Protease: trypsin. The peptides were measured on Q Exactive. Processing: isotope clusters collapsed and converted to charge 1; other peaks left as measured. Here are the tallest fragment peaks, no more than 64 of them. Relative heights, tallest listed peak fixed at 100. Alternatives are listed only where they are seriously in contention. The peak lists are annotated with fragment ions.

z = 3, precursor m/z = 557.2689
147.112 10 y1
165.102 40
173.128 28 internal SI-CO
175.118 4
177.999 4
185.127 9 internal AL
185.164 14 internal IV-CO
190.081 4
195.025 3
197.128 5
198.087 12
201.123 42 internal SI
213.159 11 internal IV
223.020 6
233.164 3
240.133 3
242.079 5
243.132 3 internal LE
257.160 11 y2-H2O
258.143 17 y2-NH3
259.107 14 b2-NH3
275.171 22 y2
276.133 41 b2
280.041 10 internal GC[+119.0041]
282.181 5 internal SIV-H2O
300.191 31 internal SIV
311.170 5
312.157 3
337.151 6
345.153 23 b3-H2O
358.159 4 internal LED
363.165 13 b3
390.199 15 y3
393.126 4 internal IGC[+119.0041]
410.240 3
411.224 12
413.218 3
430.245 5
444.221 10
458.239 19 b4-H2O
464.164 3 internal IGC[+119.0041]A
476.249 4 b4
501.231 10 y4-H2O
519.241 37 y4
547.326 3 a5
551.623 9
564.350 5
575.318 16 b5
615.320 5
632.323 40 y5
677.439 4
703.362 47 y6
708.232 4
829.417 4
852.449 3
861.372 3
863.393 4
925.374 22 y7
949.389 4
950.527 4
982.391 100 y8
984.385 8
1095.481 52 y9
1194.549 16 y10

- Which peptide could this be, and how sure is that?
  - FQSIVIGC[+119.0041]ALEDQK, probability 90%